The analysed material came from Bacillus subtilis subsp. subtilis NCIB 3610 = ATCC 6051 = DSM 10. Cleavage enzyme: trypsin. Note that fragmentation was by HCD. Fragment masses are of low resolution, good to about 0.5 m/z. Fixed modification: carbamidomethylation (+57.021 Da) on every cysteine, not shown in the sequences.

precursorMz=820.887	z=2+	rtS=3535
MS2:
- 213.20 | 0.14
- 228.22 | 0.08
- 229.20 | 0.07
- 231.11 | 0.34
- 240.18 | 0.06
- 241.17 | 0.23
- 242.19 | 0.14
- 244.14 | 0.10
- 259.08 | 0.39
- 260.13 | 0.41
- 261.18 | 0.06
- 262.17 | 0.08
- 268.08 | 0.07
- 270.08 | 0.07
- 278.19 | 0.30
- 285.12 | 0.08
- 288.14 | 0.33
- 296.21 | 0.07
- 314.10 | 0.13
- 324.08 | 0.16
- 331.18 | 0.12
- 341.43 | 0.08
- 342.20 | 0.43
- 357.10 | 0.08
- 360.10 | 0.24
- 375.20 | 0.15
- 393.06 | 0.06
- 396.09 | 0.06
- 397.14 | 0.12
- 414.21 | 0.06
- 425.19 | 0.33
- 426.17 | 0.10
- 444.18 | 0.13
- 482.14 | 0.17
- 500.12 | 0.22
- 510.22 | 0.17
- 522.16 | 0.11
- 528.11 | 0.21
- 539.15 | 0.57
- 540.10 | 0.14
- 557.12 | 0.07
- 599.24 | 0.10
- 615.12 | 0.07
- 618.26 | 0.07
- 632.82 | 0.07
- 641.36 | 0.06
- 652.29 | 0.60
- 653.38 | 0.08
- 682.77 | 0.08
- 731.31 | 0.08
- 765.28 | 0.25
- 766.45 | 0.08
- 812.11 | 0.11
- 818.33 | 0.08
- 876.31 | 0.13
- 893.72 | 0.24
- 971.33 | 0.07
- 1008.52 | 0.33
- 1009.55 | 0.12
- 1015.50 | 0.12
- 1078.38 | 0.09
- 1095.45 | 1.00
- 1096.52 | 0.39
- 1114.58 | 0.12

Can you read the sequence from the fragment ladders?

At charge 2+, a precursor m/z of 820.887 gives a neutral mass of 1639.759 Da.

The y series is read from the C-terminus and starts from water plus a proton (19.018):
y2 278.19: +259.17 = a gap that could be C(+57.02) + V, or K/Q + M
y3 425.19: +147.00 = F
y4 539.15: +113.96 = N
y5 652.29: +113.14 = L/I
y6 765.28: +112.99 = L/I
y8 1008.52: +243.24 = a gap that could be D + K/Q, or E + N, or G + W, or R + S
y9 1095.45: +86.93 = S
Going from the last y ion to the whole peptide (MH+): 545.32 = a stretch of undetermined residues

b series read N-terminus first; origin at a proton (1.007):
b2 259.08: +258.07 = tentatively E + E
b3 360.10: +101.02 = T
b? 876.31: +516.21 = a stretch of undetermined residues

Joining the ladders at b 360.10 and y 1095.45: 186.22 = W

Result: [gap 258.07]TWS[gap 243.24]LLNF[gap 259.17], incomplete where a mass is shown. Read L as L or I.

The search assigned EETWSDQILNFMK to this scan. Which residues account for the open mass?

258.07: EE, 258.085 by calculation
243.24: DQ, 243.086 by calculation
259.17: MK, 259.135 by calculation
Calculated mass 1639.755 Da; observed 1639.759 Da.

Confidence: 99%
Marked peaks:
| m/z | ion |
|---|---|
| 278.19 | y2+ +MK |
| 425.19 | y3+ +F |
| 539.15 | y4+ +N |
| 652.29 | y5+ +L |
| 765.28 | y6+ +I |
| 1008.52 | y8+ +DQ |
| 1095.45 | y9+ +S |
| 641.36 | y10++ +W |
| 259.08 | b2+ +EE |
| 360.10 | b3+ +T |
| 876.31 | b7+ |
| 260.13 | y2-H2O+ |
| 522.16 | y4-NH3+ |
| 241.17 | b2-H2O+ |
| 528.11 | b4-H2O+ |
| 615.12 | b5-H2O+ |
| 971.33 | b8-H2O+ |
| 231.11 | a2+ |
| 812.11 | prec-H2O++ |
| 426.17 | y3+ 13C |
| 540.10 | y4+ 13C |
| 653.38 | y5+ 13C |
| 766.45 | y6+ 13C |
| 1009.55 | y8+ 13C |
| 1096.52 | y9+ 13C |